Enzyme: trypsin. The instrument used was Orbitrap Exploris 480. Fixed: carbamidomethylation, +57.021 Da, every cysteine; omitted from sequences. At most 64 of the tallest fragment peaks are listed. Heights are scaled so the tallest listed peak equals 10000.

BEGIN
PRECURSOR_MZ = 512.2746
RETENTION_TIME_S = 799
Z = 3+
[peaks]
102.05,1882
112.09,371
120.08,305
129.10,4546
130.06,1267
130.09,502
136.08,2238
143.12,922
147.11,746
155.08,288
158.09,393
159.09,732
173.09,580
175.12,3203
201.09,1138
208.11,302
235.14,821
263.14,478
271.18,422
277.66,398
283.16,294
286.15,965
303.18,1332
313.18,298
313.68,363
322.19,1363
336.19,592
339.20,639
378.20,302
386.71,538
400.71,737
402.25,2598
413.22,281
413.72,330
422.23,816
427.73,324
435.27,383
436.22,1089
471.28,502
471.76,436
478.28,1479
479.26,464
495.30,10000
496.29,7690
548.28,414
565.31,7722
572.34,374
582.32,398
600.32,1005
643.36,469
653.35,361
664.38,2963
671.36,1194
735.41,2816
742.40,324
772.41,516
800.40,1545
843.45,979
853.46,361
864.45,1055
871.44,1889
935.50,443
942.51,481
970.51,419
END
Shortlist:
* RKWEAEAVYVQR (99%)
Modifications: none; Precursor error: -2.1 ppm; Share of listed intensity explained: 55%; Order taken from the database: R1-W3
Peak identities: 102.05 (imm E) | 112.09 (imm R-NH3) | 136.08 (imm Y) | 158.09 (y1-NH3) | 159.09 (imm W) | 173.09 (int(EA-CO)) | 175.12 (y1) | 201.09 (int(EA)) | 235.14 (int(VY-CO)) | 263.14 (int(VY)) | 283.16 (y4++) | 286.15 (y2-NH3) | 303.18 (y2) | 336.19 (b5++) | 400.71 (b6++) | 402.25 (y3) | 436.22 (b7++) | 471.28 (b3) | 548.28 (y4-NH3) | 565.31 (y4) | 582.32 (b4-H2O) | 600.32 (b4) | 643.36 (a5) | 653.35 (b5-H2O) | 664.38 (y5) | 671.36 (b5) | 735.41 (y6) | 772.41 (a6) | 800.40 (b6) | 843.45 (a7) | 864.45 (y7) | 871.44 (b7) | 935.50 (y8) | 942.51 (a8) | 970.51 (b8)